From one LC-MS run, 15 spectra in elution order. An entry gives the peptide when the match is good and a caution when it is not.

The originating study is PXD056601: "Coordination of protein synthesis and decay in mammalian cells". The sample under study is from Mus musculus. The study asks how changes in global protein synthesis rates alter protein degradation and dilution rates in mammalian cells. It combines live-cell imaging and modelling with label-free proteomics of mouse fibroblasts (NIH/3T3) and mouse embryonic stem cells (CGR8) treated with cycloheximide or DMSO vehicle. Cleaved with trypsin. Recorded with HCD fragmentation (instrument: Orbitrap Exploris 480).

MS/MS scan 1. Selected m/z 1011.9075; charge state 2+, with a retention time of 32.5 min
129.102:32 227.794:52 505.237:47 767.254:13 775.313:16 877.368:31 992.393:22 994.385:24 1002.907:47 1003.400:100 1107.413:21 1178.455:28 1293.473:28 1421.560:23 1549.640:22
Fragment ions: 505.237 (y5) | 877.368 (y8) | 992.393 (y9) | 1107.413 (y10) | 1178.455 (y11) | 1293.473 (y12) | 1421.560 (y13) | 1549.640 (y14) | 775.313 (y14 2+) | 1002.907 (parent-H2O 2+) | 1003.400 (parent-NH3 2+)
ID: QTEDKQDADDQEN[Deamidated]GSGER
P(correct): 90%
Cleavages seen: 8 of 17

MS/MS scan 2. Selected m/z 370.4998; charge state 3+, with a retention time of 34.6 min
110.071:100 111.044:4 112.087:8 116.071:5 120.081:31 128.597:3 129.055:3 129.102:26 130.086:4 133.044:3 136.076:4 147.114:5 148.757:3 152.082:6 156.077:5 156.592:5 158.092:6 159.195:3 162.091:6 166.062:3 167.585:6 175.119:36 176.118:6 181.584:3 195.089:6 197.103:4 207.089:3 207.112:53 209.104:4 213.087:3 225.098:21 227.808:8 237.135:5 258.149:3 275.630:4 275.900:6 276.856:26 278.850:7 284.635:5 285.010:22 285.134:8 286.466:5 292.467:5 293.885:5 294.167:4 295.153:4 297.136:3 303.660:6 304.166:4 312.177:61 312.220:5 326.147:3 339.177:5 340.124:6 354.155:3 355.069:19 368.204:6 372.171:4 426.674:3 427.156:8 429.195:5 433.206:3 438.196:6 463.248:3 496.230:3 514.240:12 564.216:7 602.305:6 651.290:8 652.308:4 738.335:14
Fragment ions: 175.119 (y1) | 312.177 (y2) | 156.592 (y2 2+) | 514.240 (y4) | 651.290 (y5) | 326.147 (y5 2+) | 738.335 (y6) | 438.196 (y7 2+) | 292.467 (y7 3+) | 372.171 (b3) | 158.092 (y1-NH3) | 294.167 (y2-H2O) | 295.153 (y2-NH3) | 496.230 (y4-H2O) | 429.195 (y7-H2O 2+) | 354.155 (b3-H2O) | 207.112 (a2) | 197.103 (int HS-CO) | 207.089 (int HS-H2O) | 225.098 (int HS) | 285.134 (int FH) | 340.124 (int HSD) | 427.156 (int SHSD) | 110.071 (imm H) | 112.087 (imm R-NH3) | 120.081 (imm F)
ID: SFHSHSDHR
P(correct): 99%
Cleavages seen: 6 of 8; Peptide ends: one end was not made by the enzyme

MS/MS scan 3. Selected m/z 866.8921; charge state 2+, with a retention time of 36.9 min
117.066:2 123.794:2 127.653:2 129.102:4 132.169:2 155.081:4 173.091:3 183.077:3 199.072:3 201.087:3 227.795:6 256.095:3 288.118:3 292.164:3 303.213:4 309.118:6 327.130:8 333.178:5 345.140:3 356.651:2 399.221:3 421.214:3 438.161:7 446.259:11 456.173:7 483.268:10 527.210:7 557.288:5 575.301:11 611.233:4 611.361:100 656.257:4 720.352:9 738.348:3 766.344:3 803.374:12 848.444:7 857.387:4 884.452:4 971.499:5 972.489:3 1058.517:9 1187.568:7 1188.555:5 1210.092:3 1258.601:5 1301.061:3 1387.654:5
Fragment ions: 303.213 (y2) | 611.361 (y6) | 884.452 (y9) | 971.499 (y10) | 1058.517 (y11) | 1187.568 (y12) | 1258.601 (y13) | 1387.654 (y14) | 766.344 (y16 2+) | 201.087 (b2) | 345.140 (b4) | 129.102 (y1-H2O) | 183.077 (b2-H2O) | 327.130 (b4-H2O) | 456.173 (b5-H2O) | 527.210 (b6-H2O) | 656.257 (b7-H2O) | 173.091 (a2) | 857.387 (parent-H2O 2+) | 155.081 (int PG) | 288.118 (int SEA)
ID: EAGSEAESSSADPGPGRK selected as M+1
P(correct): 99%
Cleavages seen: 9 of 17

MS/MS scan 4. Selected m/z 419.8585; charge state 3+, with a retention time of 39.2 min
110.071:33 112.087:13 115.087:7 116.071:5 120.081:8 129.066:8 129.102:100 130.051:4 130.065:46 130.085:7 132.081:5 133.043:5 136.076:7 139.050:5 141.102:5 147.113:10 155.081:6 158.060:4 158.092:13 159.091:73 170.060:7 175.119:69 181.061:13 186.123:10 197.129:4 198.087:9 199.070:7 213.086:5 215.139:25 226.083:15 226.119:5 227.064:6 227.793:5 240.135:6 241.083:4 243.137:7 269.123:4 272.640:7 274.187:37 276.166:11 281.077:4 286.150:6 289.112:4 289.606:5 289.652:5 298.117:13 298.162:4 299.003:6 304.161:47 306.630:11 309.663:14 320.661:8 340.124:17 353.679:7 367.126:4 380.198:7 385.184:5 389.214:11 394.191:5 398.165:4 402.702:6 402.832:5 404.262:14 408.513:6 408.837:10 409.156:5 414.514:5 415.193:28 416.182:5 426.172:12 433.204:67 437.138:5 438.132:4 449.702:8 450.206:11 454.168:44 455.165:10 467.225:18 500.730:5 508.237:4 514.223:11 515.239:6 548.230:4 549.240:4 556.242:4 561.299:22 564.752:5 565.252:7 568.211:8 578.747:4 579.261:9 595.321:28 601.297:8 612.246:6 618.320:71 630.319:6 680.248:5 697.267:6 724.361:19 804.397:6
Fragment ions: 175.119 (y1) | 304.161 (y2) | 433.204 (y3) | 561.299 (y4) | 618.320 (y5) | 309.663 (y5 2+) | 804.397 (y6) | 402.702 (y6 2+) | 565.252 (y9 2+) | 226.083 (b2) | 340.124 (b3) | 454.168 (b4) | 697.267 (b6) | 158.092 (y1-NH3) | 286.150 (y2-H2O) | 415.193 (y3-H2O) | 272.640 (y4-NH3 2+) | 601.297 (y5-NH3) | 394.191 (y6-NH3 2+) | 508.237 (y8-NH3 2+) | 437.138 (b4-NH3) | 680.248 (b6-NH3) | 198.087 (a2) | 426.172 (a4) | 186.123 (int GK) | 112.087 (imm R-NH3) | 159.091 (imm W)
ID: QD[Dehydrated]NNWGKEER
P(correct): 80%

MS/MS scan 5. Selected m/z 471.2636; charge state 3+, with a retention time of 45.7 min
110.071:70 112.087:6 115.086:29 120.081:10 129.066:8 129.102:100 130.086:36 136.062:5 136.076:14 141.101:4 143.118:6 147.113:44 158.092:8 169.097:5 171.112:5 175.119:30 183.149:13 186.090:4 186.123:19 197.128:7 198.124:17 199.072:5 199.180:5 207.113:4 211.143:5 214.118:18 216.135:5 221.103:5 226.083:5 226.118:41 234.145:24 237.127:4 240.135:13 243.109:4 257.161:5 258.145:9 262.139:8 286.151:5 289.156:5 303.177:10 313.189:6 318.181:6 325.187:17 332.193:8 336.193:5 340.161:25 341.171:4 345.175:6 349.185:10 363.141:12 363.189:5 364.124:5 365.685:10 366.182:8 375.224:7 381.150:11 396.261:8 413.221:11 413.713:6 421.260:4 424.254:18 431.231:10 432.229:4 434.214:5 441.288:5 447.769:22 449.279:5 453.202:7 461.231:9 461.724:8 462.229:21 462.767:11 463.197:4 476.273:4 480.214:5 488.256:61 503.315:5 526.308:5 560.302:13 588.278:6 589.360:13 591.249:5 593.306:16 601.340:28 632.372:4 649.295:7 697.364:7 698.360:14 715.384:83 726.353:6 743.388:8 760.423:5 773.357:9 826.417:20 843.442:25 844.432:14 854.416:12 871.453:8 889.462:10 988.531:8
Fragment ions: none
ID: none found

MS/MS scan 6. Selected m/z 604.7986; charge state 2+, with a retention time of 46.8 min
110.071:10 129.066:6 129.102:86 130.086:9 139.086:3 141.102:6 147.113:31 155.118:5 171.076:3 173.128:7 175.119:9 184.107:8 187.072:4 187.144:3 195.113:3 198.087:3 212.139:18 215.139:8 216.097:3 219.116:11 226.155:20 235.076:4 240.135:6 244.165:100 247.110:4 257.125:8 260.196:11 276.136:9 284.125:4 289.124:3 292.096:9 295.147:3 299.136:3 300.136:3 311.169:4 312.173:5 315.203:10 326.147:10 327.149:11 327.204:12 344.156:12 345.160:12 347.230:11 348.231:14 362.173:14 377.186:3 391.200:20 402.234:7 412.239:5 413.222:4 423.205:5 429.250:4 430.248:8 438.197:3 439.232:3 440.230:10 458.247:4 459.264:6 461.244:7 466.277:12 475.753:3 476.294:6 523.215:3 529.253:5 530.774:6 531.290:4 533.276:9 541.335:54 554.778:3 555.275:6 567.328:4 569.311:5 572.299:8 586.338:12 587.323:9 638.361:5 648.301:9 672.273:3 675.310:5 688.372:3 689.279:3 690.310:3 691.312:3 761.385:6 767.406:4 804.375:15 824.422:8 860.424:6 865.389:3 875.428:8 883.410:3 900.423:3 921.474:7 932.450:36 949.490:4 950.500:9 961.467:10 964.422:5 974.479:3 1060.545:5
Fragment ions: 147.113 (y1) | 244.165 (y2) | 315.203 (y3) | 402.234 (y4) | 533.276 (y5) | 648.301 (y6) | 761.385 (y7) | 875.428 (y8) | 932.450 (y9) | 1060.545 (y10) | 530.774 (y10 2+) | 276.136 (b2) | 675.310 (b6) | 964.422 (b9) | 129.102 (y1-H2O) | 130.086 (y1-NH3) | 226.155 (y2-H2O) | 212.139 (b2-CH4SO) | 900.423 (b9-CH4SO)
ID: M[Oxidation]KGNLDMSAPK selected as M+1
P(correct): 99%
Cleavages seen: 10 of 10

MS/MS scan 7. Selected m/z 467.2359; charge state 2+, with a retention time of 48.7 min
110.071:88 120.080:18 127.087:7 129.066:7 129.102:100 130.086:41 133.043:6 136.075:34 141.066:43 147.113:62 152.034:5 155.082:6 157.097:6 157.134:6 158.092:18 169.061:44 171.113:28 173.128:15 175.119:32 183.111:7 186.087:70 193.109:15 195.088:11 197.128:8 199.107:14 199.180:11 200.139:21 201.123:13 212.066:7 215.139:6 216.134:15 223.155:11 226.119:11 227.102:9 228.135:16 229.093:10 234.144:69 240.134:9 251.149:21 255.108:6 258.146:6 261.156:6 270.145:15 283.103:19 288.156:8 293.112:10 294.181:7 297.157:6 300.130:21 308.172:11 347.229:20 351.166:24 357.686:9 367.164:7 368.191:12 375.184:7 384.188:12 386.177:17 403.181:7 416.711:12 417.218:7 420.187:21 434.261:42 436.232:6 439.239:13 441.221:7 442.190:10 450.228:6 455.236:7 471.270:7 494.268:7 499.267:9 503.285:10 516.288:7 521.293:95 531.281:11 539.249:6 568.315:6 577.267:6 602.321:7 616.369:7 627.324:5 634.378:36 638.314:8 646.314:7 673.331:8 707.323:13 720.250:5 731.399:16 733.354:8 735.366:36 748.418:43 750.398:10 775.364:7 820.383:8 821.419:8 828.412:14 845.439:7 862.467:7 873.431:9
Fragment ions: 175.119 (y1) | 531.281 (y4) | 646.314 (y5) | 733.354 (y6) | 820.383 (y7) | 201.123 (b2) | 288.156 (b3) | 403.181 (b4) | 158.092 (y1-NH3) | 183.111 (b2-H2O) | 270.145 (b3-H2O) | 173.128 (a2) | 375.184 (a4)
ID: LSSDLNER
P(correct): 70%

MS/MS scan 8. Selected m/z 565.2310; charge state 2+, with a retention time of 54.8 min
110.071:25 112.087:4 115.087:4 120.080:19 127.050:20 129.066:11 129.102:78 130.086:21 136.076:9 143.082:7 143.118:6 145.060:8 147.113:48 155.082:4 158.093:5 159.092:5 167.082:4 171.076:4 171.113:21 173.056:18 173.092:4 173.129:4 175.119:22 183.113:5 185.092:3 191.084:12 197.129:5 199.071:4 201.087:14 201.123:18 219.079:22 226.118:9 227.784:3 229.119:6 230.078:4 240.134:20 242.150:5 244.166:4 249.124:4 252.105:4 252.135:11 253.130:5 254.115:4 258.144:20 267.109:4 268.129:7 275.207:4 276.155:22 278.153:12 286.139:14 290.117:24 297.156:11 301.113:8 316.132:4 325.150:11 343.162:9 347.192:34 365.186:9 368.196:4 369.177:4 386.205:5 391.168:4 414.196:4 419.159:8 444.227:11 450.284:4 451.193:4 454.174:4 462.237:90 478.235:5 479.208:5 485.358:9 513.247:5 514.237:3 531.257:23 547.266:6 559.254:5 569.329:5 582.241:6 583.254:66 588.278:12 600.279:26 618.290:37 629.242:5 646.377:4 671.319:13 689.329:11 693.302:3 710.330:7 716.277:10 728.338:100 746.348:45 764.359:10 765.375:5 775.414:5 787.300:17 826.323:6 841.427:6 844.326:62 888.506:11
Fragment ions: 147.113 (y1) | 278.153 (y2) | 365.186 (y3) | 462.237 (y4) | 629.242 (y5) | 787.300 (y7) | 844.326 (y8) | 479.208 (y9 2+) | 173.056 (b2) | 286.139 (b3) | 343.162 (b4) | 414.196 (b5) | 129.102 (y1-H2O) | 130.086 (y1-NH3) | 444.227 (y4-H2O) | 531.257 (y5-H3PO4) | 618.290 (y6-H3PO4) | 689.329 (y7-H3PO4) | 746.348 (y8-H3PO4) | 826.323 (y8-H2O) | 268.129 (b3-H2O) | 325.150 (b4-H2O) | 145.060 (a2) | 258.144 (a3) | 386.205 (a5) | 242.150 (int LGA) | 316.132 (int PSM)
ID: GDLGASS[Phospho]PSMK
P(correct): 98%
Cleavages seen: 9 of 10

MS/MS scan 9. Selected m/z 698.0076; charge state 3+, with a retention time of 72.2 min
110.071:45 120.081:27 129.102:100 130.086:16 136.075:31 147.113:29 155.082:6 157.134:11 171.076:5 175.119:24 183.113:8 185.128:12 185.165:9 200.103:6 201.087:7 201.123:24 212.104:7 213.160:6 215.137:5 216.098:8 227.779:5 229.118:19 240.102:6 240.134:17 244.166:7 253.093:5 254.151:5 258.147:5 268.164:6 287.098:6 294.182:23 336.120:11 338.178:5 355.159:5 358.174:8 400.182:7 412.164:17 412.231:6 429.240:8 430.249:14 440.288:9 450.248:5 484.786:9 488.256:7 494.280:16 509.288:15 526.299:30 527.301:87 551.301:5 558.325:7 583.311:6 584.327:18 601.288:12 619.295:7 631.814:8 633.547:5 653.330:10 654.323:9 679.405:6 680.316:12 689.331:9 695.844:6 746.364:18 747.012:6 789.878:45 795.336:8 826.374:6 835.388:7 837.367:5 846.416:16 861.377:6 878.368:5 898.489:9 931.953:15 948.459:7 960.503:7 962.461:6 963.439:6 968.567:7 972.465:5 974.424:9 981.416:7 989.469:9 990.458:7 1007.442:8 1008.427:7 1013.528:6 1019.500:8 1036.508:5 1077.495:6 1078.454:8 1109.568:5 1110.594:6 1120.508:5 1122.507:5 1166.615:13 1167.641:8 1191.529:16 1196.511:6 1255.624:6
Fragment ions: 175.119 (y1) | 488.256 (y8 2+) | 631.814 (y11 2+) | 695.844 (y12 2+) | 746.364 (y13 2+) | 789.878 (y14 2+) | 846.416 (y15 2+) | 931.953 (y17 2+) | 989.469 (y18 2+) | 229.118 (b2) | 400.182 (b4) | 201.123 (a2) | 258.147 (a3)
ID: LDGNLSTQTGETRVPTMDR selected as M+1
P(correct): 99%
Cleavages seen: 9 of 18

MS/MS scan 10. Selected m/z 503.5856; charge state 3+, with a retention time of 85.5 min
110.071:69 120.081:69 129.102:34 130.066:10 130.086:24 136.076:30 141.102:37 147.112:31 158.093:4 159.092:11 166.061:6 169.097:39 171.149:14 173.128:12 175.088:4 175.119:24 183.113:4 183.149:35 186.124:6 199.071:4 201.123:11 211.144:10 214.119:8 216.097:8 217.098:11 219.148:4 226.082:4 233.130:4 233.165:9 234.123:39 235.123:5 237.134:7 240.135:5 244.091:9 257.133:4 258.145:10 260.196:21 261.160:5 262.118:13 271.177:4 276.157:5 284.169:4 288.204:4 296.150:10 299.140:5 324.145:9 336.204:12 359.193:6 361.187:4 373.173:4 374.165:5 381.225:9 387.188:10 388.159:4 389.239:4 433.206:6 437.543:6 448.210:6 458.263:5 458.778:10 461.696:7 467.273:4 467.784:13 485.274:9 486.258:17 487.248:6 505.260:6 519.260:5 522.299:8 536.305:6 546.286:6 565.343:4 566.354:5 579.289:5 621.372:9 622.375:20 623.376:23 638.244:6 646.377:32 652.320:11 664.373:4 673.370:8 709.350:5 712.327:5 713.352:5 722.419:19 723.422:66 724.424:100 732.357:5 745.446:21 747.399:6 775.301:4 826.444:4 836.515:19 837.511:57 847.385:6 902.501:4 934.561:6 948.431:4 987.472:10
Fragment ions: 147.112 (y1) | 276.157 (y2) | 389.239 (y3) | 536.305 (y4) | 673.370 (y5) | 987.472 (y8) | 437.543 (y10 3+) | 336.204 (b3) | 129.102 (y1-H2O) | 130.086 (y1-NH3) | 258.145 (y2-H2O) | 130.066 (y2-NH3 2+) | 171.149 (a2) | 110.071 (imm H) | 120.081 (imm F) | 159.092 (imm W)
ID: VVHWGPC[Carbamidomethyl]HFLEK
P(correct): 90%
Cleavages seen: 8 of 11; Peptide ends: one end was not made by the enzyme

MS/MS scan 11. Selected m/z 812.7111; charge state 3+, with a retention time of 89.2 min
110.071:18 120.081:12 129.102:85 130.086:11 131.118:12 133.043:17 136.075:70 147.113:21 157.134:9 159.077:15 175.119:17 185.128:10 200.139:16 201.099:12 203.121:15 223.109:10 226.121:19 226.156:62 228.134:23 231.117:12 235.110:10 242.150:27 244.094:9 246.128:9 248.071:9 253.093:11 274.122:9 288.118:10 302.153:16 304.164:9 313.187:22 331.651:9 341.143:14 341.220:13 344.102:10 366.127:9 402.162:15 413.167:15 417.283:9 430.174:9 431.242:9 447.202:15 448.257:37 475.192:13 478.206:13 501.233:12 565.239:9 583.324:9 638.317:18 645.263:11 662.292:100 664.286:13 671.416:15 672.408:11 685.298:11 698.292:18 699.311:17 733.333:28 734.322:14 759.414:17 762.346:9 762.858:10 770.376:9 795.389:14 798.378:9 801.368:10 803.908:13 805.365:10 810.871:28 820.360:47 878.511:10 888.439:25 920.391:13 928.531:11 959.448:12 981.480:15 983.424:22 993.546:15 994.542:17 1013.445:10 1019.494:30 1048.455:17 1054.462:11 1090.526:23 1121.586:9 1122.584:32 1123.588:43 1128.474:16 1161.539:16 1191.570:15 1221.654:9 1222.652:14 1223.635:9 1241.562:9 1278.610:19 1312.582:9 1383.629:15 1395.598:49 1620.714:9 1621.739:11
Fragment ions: 147.113 (y1) | 478.206 (y4) | 565.239 (y5) | 662.292 (y6) | 331.651 (y6 2+) | 733.333 (y7) | 820.360 (y8) | 983.424 (y9) | 1054.462 (y10) | 1395.598 (y13) | 698.292 (y13 2+) | 762.346 (y14 2+) | 1620.714 (y15) | 810.871 (y15 2+) | 981.480 (y18 2+) | 1161.539 (y21 2+) | 475.192 (b5) | 129.102 (y1-H2O) | 130.086 (y1-NH3) | 274.122 (y5-H2O 2+) | 645.263 (y6-NH3) | 344.102 (b4-H2O) | 685.298 (b7-H2O) | 798.378 (b8-H2O) | 1121.586 (b11-NH3) | 447.202 (a5) | 413.167 (int PDEA) | 638.317 (int PKPDEA) | 133.043 (imm C(cam)) | 136.075 (imm Y)
ID: GGSC[Carbamidomethyl]LLN[Deamidated]IPKPDEAYSAPSC[Carbamidomethyl]GNK
P(correct): 95%
Cleavages seen: 13 of 22

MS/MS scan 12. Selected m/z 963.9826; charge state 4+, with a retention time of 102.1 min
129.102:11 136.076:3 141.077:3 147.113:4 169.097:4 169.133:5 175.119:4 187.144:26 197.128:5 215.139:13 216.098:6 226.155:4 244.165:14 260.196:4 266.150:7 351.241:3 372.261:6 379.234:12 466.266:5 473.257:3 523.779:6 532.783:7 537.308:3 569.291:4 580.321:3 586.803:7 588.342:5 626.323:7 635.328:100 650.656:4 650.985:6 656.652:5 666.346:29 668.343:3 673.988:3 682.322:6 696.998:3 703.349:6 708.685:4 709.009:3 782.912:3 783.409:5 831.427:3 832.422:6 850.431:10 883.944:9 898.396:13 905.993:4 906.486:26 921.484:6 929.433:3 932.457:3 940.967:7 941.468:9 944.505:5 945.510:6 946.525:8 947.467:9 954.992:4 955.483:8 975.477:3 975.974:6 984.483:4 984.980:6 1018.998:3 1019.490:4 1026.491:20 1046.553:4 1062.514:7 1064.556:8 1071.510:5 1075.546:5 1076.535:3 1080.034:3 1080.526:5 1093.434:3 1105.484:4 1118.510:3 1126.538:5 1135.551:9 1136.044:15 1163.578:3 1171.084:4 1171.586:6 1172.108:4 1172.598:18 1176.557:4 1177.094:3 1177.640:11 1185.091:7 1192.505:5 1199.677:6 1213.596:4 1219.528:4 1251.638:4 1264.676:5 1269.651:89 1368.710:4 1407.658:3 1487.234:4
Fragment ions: 147.113 (y1) | 244.165 (y2) | 372.261 (y3) | 831.427 (y7) | 944.505 (y8) | 1075.546 (y9) | 1172.598 (y10) | 586.803 (y10 2+) | 1269.651 (y11) | 635.328 (y11 2+) | 1368.710 (y12) | 1487.234 (y28 2+) | 1213.596 (y35 3+) | 215.139 (b2) | 1064.556 (b11) | 1177.640 (b12) | 1135.551 (b23 2+) | 129.102 (y1-H2O) | 226.155 (y2-H2O) | 1251.638 (y11-H2O) | 626.323 (y11-H2O 2+) | 783.409 (y14-H2O 2+) | 197.128 (b2-H2O) | 1046.553 (b11-H2O) | 187.144 (a2) | 169.097 (int PA) | 216.098 (int SQ) | 266.150 (int PPA) | 379.234 (int LPPA) | 466.266 (int PPAIS) | 569.291 (int PAISAE) | 682.322 (int PPMLQD) | 945.510 (y8 iso1) | 1136.044 (b23 2+ iso1)
ID: TLPPAISAEPSITLSKGDSDN[Deamidated]SSSQVPPMLQDTDKPK
P(correct): 35%
Alternative assignments: TLPPAISAEPSITLSKGDSDNSSSQVPPMLQDTDKPK selected as M+1, probability 30%; TLPPAISAEPSITLSKGDSDNSSSQ[Deamidated]VPPMLQDTDKPK, probability 15%

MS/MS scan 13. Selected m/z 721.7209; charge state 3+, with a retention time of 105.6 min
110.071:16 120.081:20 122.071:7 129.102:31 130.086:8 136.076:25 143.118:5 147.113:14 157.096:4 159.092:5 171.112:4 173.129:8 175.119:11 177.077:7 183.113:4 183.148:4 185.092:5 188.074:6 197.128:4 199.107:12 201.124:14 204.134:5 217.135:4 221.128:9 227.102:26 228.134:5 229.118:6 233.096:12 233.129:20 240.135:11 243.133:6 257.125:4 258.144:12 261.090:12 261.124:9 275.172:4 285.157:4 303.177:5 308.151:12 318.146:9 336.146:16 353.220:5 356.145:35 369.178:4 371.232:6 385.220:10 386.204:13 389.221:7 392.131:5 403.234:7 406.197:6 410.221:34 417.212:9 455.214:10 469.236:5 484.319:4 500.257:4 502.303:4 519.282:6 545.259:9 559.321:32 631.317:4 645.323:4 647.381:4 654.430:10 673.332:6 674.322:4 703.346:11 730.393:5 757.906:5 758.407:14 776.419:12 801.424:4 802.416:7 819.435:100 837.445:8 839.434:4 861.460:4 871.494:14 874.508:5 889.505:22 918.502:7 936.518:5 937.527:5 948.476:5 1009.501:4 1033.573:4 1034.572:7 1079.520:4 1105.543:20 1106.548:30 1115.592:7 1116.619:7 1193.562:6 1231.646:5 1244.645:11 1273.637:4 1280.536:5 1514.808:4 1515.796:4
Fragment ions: 147.113 (y1) | 275.172 (y2) | 403.234 (y3) | 502.303 (y4) | 559.321 (y5) | 819.435 (y7) | 410.221 (y7 2+) | 918.502 (y8) | 1273.637 (y11) | 258.144 (b2) | 371.232 (b3) | 484.319 (b4) | 776.419 (b6) | 889.505 (b7) | 1115.592 (b9) | 1244.645 (b10) | 802.416 (b13 2+) | 129.102 (y1-H2O) | 130.086 (y1-NH3) | 385.220 (y3-H2O) | 386.204 (y3-NH3) | 240.135 (b2-H2O) | 353.220 (b3-H2O) | 758.407 (b6-H2O) | 871.494 (b7-H2O) | 285.157 (int GVQ) | 318.146 (int PYG) | 356.145 (int PEE) | 406.197 (int LEY) | 417.212 (int VPYG) | 455.214 (int PEEV) | 519.282 (int LLEY) | 673.332 (int PYGVQQ) | 136.076 (imm Y)
ID: EKLLEYLPEEVPYGVQQK selected as M+1
P(correct): 99%
Cleavages seen: 13 of 17

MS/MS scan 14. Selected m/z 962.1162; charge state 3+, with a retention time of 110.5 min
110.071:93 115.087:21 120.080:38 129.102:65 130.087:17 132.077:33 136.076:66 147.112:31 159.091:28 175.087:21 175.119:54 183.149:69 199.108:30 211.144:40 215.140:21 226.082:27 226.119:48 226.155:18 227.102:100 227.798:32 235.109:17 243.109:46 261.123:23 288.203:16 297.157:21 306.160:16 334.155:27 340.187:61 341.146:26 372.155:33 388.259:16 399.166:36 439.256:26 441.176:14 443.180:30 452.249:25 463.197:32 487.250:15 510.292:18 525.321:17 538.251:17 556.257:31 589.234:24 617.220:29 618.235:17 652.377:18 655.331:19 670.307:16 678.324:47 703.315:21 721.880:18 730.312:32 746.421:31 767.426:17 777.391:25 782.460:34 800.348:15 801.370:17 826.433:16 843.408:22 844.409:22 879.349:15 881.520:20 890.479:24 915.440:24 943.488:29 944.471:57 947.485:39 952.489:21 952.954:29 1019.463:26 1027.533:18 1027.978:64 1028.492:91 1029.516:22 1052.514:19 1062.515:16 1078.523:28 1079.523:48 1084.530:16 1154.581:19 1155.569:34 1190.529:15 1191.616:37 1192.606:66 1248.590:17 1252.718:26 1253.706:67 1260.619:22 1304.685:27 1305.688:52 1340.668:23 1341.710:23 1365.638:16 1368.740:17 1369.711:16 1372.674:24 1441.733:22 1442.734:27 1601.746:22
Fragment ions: 147.112 (y1) | 678.324 (y6) | 777.391 (y7) | 890.479 (y8) | 1027.533 (y9) | 1601.746 (y14) | 801.370 (y14 2+) | 1027.978 (y18 2+) | 1084.530 (y19 2+) | 243.109 (b2) | 372.155 (b3) | 129.102 (y1-H2O) | 130.087 (y1-NH3) | 1019.463 (y18-NH3 2+) | 226.082 (b2-NH3) | 110.071 (imm H) | 159.091 (imm W)
ID: NQEC[Carbamidomethyl]IALPENIC[Carbamidomethyl]GNGWHLVGNSC[Carbamidomethyl]LK selected as M+1
P(correct): 90%
Cleavages seen: 10 of 24

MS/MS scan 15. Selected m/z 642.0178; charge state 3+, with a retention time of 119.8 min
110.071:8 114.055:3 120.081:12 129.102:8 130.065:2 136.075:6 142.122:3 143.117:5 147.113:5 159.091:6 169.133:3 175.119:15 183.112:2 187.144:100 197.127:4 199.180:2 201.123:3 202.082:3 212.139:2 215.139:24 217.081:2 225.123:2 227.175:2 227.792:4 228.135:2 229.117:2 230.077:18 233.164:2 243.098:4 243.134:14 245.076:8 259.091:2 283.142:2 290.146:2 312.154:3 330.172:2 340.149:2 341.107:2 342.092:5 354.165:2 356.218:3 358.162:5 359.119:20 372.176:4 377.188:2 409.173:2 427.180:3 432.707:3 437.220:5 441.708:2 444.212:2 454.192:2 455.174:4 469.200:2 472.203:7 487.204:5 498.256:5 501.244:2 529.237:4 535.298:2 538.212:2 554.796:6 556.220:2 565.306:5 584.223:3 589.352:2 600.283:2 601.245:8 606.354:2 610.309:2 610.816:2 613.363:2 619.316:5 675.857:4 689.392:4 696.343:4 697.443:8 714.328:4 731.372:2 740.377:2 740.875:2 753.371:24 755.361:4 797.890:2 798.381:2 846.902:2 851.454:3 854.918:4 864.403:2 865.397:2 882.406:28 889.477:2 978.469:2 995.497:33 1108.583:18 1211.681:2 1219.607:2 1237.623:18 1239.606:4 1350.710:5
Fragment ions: none
ID: none found